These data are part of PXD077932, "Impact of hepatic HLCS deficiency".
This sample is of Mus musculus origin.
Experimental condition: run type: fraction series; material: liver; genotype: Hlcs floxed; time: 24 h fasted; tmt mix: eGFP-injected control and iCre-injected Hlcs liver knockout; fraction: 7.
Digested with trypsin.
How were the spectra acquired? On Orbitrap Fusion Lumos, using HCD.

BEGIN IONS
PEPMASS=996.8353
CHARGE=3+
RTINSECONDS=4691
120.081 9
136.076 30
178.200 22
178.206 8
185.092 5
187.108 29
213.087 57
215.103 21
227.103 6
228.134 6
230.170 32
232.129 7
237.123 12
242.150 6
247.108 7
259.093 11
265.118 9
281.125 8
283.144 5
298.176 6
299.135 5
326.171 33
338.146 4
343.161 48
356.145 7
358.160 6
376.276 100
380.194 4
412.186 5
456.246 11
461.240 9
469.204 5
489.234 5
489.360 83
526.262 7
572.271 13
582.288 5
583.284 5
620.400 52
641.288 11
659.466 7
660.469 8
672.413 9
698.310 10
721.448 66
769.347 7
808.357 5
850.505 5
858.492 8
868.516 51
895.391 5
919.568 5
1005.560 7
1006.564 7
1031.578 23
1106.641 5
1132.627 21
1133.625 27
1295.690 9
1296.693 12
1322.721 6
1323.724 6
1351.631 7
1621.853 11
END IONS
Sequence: DVQLSGPGGSVQDGAPDLYTYFTMLK[+229.1629] (strong, 90%)
Formula: C131[13C]4H207N30[15N]O43S
Calculated mass: 2987.4789 Da
Backbone bonds with an ion: 11 of 25
Protein: Thyroid hormone-inducible hepatic protein (Thrsp, Q62264)
Position in protein: 39-64
Taxon: Mus musculus
Order not shown by the fragments: D1-V2, S5-L18
Annotated peaks:
m/z 376.28: y1
m/z 489.36: y2
m/z 620.40: y3
m/z 721.45: y4
m/z 868.52: y5
m/z 1031.58: y6
m/z 1132.63: y7
m/z 1295.69: y8
m/z 215.10: b2
m/z 343.16: b3
m/z 456.25: b4
m/z 850.51: y5-H2O
m/z 582.29: b6-H2O
m/z 187.11: a2
m/z 185.09: internal PD-CO
m/z 213.09: internal PD
m/z 228.13: internal VQ
m/z 237.12: internal YT-CO
m/z 242.15: internal QL
m/z 247.11: internal YT-H2O
m/z 265.12: internal YT
m/z 299.14: internal SGPG
m/z 326.17: internal PDL
m/z 412.19: internal TYF
m/z 489.23: internal PDLY
m/z 526.26: internal PGGSVQ
m/z 120.08: imm(F)
m/z 136.08: imm(Y)
m/z 230.17: whole tag
m/z 1133.63: y7 M+1
m/z 1296.69: y8 M+1